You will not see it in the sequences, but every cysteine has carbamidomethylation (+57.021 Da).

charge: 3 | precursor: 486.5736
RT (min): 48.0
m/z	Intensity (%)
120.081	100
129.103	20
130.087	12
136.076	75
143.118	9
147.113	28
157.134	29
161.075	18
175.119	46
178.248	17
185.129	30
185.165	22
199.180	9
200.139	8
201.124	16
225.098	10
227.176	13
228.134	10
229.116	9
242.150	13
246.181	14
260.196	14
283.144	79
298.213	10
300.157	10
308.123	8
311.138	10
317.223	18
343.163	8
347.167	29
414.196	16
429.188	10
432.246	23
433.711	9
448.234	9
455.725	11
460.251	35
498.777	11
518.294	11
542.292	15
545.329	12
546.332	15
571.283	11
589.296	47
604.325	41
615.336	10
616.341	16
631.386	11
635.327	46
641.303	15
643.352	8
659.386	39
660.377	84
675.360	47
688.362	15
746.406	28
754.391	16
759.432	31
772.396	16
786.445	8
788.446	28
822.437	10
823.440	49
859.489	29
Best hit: GMGESHLDITLER, probability 90%
Mods: none
Elemental formula: C60H100N18O22S
Calculated monoisotopic mass: 1456.6980 Da
Error: +0.6 ppm
Cleavages seen: 7 of 12
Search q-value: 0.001
Measured neutral mass: 1456.699 Da
Termini: one end was not made by the enzyme
Stretches of unproven order: G1-M2, G3-E4, D8-I9, T10-E12
Peaks accounted for: 161.075 [a2], 175.119 [y1], 498.777 [y8^2+], 518.294 [y4], 542.292 [y9^2+], 635.327 [y11^2+], 746.406 [y6], 859.489 [y7]

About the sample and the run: The biological material was derived from Moorella thermoacetica ATCC 39073. Experimental condition: strain: ATCC 39073. For digestion, trypsin was used. Instrument = Orbitrap Fusion Lumos; fragmentation = HCD.